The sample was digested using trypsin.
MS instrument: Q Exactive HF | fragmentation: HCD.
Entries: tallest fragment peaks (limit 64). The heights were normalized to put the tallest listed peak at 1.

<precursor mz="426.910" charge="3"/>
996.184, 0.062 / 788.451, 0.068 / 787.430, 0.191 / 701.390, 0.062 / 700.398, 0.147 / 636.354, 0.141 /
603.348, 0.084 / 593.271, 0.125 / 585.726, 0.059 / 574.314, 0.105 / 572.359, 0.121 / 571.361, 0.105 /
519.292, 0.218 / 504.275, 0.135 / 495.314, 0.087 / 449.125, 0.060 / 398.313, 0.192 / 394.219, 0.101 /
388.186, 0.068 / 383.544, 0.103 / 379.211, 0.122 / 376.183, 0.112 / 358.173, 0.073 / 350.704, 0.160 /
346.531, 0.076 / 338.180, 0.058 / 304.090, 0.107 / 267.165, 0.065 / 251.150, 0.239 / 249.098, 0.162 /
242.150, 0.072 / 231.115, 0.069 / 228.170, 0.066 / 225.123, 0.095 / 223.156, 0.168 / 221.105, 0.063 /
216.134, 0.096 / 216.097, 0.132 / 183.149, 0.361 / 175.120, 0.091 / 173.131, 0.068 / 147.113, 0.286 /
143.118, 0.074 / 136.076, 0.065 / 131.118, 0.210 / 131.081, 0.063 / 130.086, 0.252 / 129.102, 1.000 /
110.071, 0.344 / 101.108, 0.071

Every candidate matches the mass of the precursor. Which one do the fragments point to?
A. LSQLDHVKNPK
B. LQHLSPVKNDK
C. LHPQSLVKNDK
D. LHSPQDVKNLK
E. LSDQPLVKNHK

B. Count the b and y ions that match: 1 for A, 11 for B, 5 for C, 3 for D and 1 for E.

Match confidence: 99%
Marked peaks:
* 101.108 = imm. K
* 110.071 = imm. H
* 129.102 = y1-H2O+
* 130.086 = y1-NH3+
* 147.113 = y1+
* 225.123 = b2-NH3+
* 242.150 = b2+
* 338.180 = internal HLS
* 346.531 = y9+++
* 350.704 = y6++
* 358.173 = y3-H2O+
* 376.183 = y3+
* 379.211 = b3+
* 394.219 = y7++
* 504.275 = y4+
* 519.292 = y9++
* 574.314 = y10-H2O++
* 603.348 = y5+
* 700.398 = y6+
* 787.430 = y7+